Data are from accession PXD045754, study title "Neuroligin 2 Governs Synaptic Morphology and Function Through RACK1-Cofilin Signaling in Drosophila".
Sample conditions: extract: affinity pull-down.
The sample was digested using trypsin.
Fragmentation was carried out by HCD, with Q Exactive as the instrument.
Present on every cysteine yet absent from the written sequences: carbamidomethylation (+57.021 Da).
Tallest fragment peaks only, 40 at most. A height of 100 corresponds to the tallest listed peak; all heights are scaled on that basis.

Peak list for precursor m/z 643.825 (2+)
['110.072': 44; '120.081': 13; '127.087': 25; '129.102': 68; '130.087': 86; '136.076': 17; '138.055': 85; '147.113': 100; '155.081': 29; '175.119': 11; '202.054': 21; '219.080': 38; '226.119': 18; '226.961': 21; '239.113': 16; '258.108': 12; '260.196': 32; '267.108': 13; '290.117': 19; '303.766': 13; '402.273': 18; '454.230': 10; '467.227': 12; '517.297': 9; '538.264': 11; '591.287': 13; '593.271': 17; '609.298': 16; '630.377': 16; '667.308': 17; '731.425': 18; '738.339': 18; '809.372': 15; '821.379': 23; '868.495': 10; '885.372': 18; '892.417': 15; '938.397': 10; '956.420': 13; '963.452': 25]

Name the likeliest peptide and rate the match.
- AM(+15.99)AEHTIDAAIK [99%]

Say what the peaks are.
110.072 [imm H] | 129.102 [y_1-H2O+] | 130.087 [y_1-NH3+] | 147.113 [y_1+] | 155.081 [b_2-CH4SO+] | 219.080 [b_2+] | 226.119 [b_3-CH4SO+] | 239.113 [int. HT] | 258.108 [int. DAA] | 260.196 [y_2+] | 267.108 [int. EH] | 290.117 [b_3+] | 402.273 [y_4+] | 467.227 [int. HTID] | 517.297 [y_5+] | 593.271 [b_6-CH4SO+] | 630.377 [y_6+] | 731.425 [y_7+] | 821.379 [b_8-CH4SO+] | 868.495 [y_8+] | 885.372 [b_8+] | 892.417 [b_9-CH4SO+] | 938.397 [b_9-H2O+] | 956.420 [b_9+] | 963.452 [b_10-CH4SO+]

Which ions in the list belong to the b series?
b2, b3, b8 and b9.